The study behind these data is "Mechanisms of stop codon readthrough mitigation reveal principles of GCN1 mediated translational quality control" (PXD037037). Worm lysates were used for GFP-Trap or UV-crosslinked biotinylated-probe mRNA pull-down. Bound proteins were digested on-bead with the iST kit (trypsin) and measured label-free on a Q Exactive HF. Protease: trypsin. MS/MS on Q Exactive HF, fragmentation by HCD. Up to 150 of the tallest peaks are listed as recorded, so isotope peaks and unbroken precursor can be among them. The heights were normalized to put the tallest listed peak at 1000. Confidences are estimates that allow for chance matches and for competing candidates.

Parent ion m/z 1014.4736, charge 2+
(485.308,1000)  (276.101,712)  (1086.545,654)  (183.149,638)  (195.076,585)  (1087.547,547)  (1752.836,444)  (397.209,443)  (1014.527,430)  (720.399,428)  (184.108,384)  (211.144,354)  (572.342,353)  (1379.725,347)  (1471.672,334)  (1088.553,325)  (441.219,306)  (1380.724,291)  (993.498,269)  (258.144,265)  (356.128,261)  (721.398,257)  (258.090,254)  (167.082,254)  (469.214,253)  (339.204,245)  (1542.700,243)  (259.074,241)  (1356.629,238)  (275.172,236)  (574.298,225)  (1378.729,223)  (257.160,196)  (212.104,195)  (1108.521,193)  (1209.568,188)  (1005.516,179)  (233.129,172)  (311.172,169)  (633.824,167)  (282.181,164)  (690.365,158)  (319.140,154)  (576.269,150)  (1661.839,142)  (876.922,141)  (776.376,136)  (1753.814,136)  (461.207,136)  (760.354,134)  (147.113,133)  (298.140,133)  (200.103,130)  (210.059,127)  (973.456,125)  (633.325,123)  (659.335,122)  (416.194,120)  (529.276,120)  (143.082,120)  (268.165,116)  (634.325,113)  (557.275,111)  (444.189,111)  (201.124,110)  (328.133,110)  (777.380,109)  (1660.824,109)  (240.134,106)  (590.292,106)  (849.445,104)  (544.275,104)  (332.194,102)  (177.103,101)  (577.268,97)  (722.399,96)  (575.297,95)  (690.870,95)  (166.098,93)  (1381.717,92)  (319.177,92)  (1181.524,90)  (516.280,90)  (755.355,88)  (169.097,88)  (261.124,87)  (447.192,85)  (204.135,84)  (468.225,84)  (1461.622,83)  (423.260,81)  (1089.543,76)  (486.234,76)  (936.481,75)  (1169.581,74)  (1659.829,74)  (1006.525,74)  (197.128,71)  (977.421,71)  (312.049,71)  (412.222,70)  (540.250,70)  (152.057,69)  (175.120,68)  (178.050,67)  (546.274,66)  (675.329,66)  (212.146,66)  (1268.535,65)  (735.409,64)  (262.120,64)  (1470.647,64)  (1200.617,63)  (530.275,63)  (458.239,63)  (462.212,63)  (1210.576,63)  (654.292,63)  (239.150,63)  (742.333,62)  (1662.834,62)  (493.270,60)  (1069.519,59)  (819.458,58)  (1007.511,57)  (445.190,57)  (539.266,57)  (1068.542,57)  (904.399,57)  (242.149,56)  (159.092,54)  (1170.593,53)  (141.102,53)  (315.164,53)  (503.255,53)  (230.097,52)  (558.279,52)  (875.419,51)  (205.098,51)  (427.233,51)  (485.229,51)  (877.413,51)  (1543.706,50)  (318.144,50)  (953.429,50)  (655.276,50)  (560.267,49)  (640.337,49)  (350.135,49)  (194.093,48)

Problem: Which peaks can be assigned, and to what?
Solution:
- 147.113: y_1 +K
- 275.172: y_2 +Q
- 485.308: y_4 +PI
- 572.342: y_5 +S
- 735.409: y_6 +Y
- 849.445: y_7 +N
- 936.481: y_8 +S
- 993.498: y_9 +G
- 1108.521: y_10 +D
- 1209.568: y_11 +T
- 1356.629: y_12 +F
- 1471.672: y_13 +D
- 1542.700: y_14 +A
- 1752.836: y_16 +PL
- 876.922: y_16++
- 276.101: b_2 +QM(ox)
- 486.234: b_4 +PL
- 557.275: b_5 +A
- 257.160: y_2-H2O
- 258.144: y_2-NH3
- 212.104: b_2-CH4SO
- 258.090: b_2-H2O
- 259.074: b_2-NH3
- 356.128: b_3-NH3
- 468.225: b_4-H2O
- 469.214: b_4-NH3
- 539.266: b_5-H2O
- 540.250: b_5-NH3
- 654.292: b_6-H2O
- 655.276: b_6-NH3
- 458.239: a_4
- 529.276: a_5
- 282.181: int(PLA)
- 339.204: int(PIQ)
- 397.209: int(PLAD)
- 544.275: int(PLADF)
- 530.275: a_5 isotope
- 558.279: b_5 isotope
- 1210.576: y_11 isotope
- 1543.706: y_14 isotope

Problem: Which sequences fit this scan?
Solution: QM(ox)PLADFTDGSNYSPIQK
Match confidence: 0.99
Other contenders: n/a

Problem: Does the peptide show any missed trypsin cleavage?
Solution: No.

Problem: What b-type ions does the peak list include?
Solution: b2, b4 and b5.